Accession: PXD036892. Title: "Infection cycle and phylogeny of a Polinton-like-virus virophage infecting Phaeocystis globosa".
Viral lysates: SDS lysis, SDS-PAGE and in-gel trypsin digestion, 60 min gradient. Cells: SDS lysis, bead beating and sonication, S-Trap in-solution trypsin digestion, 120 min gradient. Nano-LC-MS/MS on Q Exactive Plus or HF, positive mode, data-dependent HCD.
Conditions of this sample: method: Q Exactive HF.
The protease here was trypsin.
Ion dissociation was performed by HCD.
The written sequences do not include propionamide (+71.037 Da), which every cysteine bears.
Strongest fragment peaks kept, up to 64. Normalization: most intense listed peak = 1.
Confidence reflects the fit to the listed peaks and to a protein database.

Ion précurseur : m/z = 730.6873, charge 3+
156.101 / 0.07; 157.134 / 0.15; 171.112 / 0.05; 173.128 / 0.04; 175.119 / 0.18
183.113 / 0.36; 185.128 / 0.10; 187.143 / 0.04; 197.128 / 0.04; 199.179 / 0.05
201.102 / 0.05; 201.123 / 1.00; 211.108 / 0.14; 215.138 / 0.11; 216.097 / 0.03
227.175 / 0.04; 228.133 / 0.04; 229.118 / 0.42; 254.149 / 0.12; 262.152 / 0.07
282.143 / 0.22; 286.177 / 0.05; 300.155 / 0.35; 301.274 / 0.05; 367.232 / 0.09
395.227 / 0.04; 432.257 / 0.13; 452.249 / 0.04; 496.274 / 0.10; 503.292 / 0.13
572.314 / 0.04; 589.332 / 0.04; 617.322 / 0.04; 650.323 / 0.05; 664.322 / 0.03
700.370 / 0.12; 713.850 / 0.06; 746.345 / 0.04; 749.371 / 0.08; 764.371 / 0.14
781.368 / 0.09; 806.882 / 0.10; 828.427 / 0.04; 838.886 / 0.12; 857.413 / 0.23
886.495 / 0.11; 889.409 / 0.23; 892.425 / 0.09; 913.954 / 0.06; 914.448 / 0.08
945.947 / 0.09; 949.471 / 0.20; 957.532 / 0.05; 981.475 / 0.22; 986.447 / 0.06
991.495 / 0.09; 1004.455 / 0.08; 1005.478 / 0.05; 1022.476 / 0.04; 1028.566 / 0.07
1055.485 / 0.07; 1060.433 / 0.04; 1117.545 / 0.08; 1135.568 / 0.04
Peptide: EVALTDAVNSLYQNM(ox)AGLSR with a sodium ion in place of a proton (+21.982 Da); the site is not settled (confidence 90%)
From protein: Large ribosomal subunit protein eL20 domain-containing protein (PANT1444_LOCUS13721, A0A7S0HMV8)
Protein positions: 121-140
Precursor neutral mass: 2189.040 Da
Identified fragments: 157.134 int. AL-CO, 171.112 int. VA, 175.119 y1, 185.128 int. AL, 187.143 int. LT-CO, 197.128 int. LT-H2O, 201.123 a2, 211.108 b2-H2O, 215.138 int. LT, 229.118 b2, 262.152 y2, 282.143 b3-H2O, 286.177 int. ALT, 300.155 b3, 395.227 b4-H2O, 432.257 y4, 496.274 b5-H2O, 503.292 y5, 650.323 y6, 700.370 y7-CH4SO, 764.371 y7, 806.882 y15-CH4SO++, 828.427 y8-CH4SO, 838.886 y15++, 857.413 y16-CH4SO++, 889.409 y16++, 892.425 y8, 913.954 y17-CH4SO++, 914.448 y17-CH4SO++ 13C, 945.947 y17++, 949.471 y18-CH4SO++, 981.475 y18++, 991.495 y9-CH4SO, 1004.455 b10-H2O, 1022.476 b10, 1055.485 y9, 1117.545 b11-H2O, 1135.568 b11